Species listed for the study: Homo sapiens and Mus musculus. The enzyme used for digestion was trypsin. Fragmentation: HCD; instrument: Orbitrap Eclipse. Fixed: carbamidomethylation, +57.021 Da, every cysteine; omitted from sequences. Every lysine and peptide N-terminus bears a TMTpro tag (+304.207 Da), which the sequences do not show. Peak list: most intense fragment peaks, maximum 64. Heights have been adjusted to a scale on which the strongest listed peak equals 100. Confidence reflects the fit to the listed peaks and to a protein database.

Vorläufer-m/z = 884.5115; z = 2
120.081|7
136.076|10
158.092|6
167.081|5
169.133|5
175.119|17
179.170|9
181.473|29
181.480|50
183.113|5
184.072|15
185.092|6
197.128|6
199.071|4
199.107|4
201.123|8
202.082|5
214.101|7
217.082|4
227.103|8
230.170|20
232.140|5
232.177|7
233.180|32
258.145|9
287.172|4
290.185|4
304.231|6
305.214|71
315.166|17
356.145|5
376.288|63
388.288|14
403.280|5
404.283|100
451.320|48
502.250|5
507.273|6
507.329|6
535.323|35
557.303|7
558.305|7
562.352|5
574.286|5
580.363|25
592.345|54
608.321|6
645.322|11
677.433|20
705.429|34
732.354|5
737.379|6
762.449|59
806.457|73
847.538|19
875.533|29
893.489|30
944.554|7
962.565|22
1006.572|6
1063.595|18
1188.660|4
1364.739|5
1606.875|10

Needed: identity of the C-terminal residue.
K (lysine).

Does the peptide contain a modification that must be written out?
Modifications to report: none.

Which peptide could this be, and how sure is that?
VMGLGLSPEEK (confidence 0.99)

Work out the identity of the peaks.
404.283 [b1]; 806.457 [y4]; 305.214 [cleaved tag]; 376.288 [a1]; 762.449 [b5]; 592.345 [b3]; 451.320 [y1]; 535.323 [b2]; 705.429 [b4]; 893.489 [y5]; 875.533 [b6]; 580.363 [y2]; 962.565 [b7]; 677.433 [a4]; 847.538 [a6]; 1063.595 [y7]; 258.145 [internal-GLS]; 201.123 [internal-LS]; 227.103 [internal-PE]; 944.554 [b7-H2O]; 1006.572 [y6]; 185.092 [internal-SP]; 507.329 [a2]; 356.145 [internal-PEE]; 167.081 [internal-SP-H2O]; 562.352 [y2-H2O]; 183.113 [internal-LS-H2O]; 1364.739 [y10]; 199.107 [internal-PE-CO]; 1188.660 [b9]

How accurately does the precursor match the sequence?
The error is -0.7 ppm relative to the theoretical m/z of 884.5122.

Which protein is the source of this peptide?
Apoptosis-inducing factor 1, mitochondrial (Aifm1, Q9Z0X1, Mus musculus), residues 98 to 108.